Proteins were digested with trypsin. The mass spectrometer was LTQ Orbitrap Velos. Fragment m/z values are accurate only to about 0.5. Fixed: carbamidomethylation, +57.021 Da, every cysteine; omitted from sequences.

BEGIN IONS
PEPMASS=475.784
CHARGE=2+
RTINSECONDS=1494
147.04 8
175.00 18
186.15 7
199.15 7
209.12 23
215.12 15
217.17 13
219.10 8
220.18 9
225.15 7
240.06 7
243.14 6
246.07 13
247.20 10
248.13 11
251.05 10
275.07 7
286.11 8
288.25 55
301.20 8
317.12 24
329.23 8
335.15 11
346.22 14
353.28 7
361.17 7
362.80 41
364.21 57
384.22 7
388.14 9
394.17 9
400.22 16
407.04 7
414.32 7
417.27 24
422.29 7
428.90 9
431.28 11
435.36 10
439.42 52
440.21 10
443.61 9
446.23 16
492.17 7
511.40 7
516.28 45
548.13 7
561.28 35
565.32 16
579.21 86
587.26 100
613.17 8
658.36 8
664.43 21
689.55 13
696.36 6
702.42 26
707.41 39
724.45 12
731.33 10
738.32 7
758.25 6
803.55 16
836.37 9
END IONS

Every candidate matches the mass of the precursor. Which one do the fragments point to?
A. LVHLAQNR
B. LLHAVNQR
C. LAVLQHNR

B, which is LLHAVNQR. In terms of matched b and y ions, the counts are 4 for A, 8 for B and 1 for C.

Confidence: 0.99
Assigned peaks: 175.00 [y1]; 199.15 [a2]; 209.12 [b2-H2O]; 286.11 [y2-NH3]; 346.22 [b3-H2O]; 362.80 [y6²⁺]; 364.21 [b3]; 400.22 [y3-NH3]; 417.27 [y3 or b4-H2O]; 435.36 [b4]; 516.28 [y4]; 587.26 [y5]; 724.45 [y6]